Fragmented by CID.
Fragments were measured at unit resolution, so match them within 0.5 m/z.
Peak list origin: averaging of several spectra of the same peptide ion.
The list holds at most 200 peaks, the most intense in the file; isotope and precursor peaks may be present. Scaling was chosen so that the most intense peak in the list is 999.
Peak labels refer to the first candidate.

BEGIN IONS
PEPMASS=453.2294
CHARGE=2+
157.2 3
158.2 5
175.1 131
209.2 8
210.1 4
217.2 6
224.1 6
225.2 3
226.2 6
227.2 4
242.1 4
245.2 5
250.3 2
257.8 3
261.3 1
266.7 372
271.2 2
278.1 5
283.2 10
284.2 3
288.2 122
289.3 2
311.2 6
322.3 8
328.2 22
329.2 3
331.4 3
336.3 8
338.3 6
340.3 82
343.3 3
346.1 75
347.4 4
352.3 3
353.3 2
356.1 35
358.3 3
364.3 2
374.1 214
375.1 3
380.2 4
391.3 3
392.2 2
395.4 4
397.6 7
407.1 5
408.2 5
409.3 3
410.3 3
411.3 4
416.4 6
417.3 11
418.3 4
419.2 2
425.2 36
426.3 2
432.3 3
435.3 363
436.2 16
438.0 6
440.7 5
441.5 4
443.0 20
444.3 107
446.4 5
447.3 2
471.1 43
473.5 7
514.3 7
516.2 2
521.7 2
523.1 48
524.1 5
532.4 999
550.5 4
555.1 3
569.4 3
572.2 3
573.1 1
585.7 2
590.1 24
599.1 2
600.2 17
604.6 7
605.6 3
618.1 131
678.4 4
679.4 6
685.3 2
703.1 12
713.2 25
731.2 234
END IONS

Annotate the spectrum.
- y(1) +R, 175.1
- y(2) +L, 288.2
- y(3) +F, 435.3
- y(4) +P, 532.4
- y(4)^2, 266.7
- y(5)^2 +F, 340.3
- b(3) +E[-18.0106]DF, 374.1
- b(4) +P, 471.1
- b(5) +F, 618.1
- b(6) +L, 731.2
- b(3)-H2O, 356.1
- b(6)-H2O, 713.2
- a(3), 346.1
- a(5), 590.1
- p-H2O^2, 444.3
- b(3)+i, 375.1
- y(3)+i, 436.2

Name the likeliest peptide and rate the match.
* E[-18.0106]DFPFLR - confident

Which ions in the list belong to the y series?
y1, y2, y3, y4 and y5.